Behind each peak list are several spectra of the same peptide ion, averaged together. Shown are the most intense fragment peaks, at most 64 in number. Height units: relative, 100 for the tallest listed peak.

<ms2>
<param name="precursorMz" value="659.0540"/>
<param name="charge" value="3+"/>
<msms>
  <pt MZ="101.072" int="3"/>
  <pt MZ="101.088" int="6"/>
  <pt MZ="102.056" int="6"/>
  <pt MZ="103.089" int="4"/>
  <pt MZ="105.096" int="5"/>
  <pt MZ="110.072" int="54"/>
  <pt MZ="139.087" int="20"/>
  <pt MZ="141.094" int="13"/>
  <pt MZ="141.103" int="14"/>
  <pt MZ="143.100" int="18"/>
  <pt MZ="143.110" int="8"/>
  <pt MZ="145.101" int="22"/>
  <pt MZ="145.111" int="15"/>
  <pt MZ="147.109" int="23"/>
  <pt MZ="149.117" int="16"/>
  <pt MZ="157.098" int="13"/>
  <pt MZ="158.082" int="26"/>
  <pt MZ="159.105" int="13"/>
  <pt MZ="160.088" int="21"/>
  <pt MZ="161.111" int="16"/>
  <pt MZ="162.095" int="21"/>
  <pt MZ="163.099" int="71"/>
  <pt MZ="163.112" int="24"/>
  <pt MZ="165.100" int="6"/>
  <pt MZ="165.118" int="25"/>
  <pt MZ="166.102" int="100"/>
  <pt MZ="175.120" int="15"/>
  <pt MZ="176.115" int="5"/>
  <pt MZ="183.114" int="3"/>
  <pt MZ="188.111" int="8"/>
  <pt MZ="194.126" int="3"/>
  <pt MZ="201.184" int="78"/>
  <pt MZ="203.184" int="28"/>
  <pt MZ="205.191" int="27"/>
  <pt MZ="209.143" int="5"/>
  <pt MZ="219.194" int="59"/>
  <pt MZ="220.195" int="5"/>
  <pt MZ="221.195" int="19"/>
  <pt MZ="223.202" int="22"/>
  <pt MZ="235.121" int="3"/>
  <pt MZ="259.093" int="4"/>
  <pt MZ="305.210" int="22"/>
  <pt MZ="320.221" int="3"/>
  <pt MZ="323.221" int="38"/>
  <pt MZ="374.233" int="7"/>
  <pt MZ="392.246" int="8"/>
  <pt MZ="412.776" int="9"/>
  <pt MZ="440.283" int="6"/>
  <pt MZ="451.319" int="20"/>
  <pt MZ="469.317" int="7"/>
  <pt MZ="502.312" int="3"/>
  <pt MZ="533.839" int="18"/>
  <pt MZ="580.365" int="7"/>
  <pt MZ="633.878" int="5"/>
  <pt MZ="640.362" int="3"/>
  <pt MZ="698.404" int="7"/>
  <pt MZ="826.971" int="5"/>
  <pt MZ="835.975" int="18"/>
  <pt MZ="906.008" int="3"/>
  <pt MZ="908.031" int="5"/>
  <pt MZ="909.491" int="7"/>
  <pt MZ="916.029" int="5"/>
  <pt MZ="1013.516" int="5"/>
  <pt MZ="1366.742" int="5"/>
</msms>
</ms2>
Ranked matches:
1. (itraq8)-SK(itraq8)IEAEEEK(itraq8) (confidence 90%)
Modified residues: an iTRAQ 8-plex tag on the N-terminus, an iTRAQ 8-plex tag on K2 and an iTRAQ 8-plex tag on K9 | Formula: C65[13C]21H147N20[15N]3O28 | Calculated mass: 1974.1401 Da | Share of listed intensity explained: 11% | Source protein: tRNA sulfurtransferase (thiI, P77718) | Organism: Escherichia coli | Order taken from the database: A5-E6
Labelled peaks: [(451.32, "y1"), (580.37, "y2"), (909.49, "y5"), (392.25, "b1"), (412.78, "b2²⁺"), (469.32, "b3²⁺"), (533.84, "b4²⁺"), (633.88, "b6²⁺"), (698.40, "b7²⁺"), (102.06, "imm E"), (305.21, "cleaved tag")]

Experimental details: Origin (species): Escherichia coli. The experiment used HCD for fragmentation.